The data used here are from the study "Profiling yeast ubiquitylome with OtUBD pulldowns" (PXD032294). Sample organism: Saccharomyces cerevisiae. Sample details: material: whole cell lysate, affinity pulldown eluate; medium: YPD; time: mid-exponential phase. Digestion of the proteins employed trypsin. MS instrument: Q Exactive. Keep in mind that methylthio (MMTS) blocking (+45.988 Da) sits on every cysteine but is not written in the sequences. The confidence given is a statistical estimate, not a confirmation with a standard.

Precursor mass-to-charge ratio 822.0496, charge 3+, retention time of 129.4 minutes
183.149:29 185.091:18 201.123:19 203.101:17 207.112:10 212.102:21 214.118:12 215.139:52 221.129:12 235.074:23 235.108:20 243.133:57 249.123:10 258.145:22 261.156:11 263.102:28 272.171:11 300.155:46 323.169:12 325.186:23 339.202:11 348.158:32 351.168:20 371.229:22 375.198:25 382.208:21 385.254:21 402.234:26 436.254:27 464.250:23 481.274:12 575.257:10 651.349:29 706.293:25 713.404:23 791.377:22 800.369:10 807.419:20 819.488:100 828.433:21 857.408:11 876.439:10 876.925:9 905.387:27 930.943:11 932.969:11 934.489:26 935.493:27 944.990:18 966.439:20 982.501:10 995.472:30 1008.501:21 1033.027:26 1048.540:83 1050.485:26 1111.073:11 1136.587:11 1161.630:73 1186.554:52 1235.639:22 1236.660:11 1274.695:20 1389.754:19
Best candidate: M(ox)SLQEFLENNEGIDN(deam)GRDLPR
Posterior probability: 0.75
Precursor neutral mass: 2463.127 Da
Annotation:
235.074	b2
272.171	y2
348.158	b3
385.254	y3
713.404	y6
800.369	y14++
828.433	y7
1050.485	y18-NH3++